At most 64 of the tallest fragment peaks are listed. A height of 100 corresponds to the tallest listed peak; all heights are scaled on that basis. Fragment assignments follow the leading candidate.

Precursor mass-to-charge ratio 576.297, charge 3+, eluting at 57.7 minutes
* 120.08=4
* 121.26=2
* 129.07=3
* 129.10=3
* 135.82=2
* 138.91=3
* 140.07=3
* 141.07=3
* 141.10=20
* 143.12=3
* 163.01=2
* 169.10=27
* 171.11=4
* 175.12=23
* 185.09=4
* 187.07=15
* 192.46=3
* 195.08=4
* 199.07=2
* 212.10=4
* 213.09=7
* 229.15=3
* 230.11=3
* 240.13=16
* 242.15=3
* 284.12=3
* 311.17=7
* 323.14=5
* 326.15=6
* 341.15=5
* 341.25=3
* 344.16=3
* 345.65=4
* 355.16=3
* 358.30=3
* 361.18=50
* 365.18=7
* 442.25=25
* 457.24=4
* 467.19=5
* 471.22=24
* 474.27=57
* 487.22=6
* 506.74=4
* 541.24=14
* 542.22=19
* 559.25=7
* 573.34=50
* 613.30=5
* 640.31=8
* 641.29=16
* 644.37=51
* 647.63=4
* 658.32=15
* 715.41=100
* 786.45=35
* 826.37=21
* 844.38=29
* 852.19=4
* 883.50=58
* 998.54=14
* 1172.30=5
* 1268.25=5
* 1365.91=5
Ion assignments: 175.12 [y1] | 361.18 [y3] | 474.27 [y4] | 573.34 [y5] | 644.37 [y6] | 715.41 [y7] | 786.45 [y8] | 883.50 [y9] | 442.25 [y9²⁺] | 998.54 [y10] | 230.11 [b2] | 559.25 [b6] | 658.32 [b7] | 844.38 [b9] | 344.16 [y3-NH3] | 457.24 [y4-NH3] | 212.10 [b2-H2O] | 213.09 [b2-NH3] | 341.15 [b3-NH3] | 541.24 [b6-H2O] | 542.22 [b6-NH3] | 640.31 [b7-H2O] | 641.29 [b7-NH3] | 826.37 [b9-H2O] | 141.10 [internal PA-CO] | 143.12 [internal VA-CO] | 169.10 [internal PA] | 171.11 [internal VA] | 187.07 [internal AD] | 240.13 [internal PAA] | 242.15 [internal AAV] | 284.12 [internal ADP] | 311.17 [internal PAAA] | 355.16 [internal ADPA]
ID: QTQSGGVADPAAAVLGER
Confidence in the match: 0.99
Share of listed intensity explained: 84%
Bonds covered: 12 of 17
From protein: Cytochrome c4 (THSYN_17090, A0A2K8UAQ7)
Position in protein: 112-129
Organism: Candidatus Thiodictyon
Neutral mass: 1725.869 Da
Order taken from the database: Q1-T2, Q3-G6, G16-E17

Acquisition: Organism(s): Candidatus Thiodictyon syntrophicum str. Cad16. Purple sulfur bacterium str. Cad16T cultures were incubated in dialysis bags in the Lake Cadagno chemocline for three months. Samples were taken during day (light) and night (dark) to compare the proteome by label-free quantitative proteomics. The sample: strain: Cad16T; genome: GCA_002813775.1; material: cells from in situ dialysis bag culture; medium: autotrophic Pfennig's medium II; setting: Lake Cadagno chemocline, in situ. Peptides were produced with trypsin as the protease. Spectra were recorded on Q Exactive using HCD fragmentation.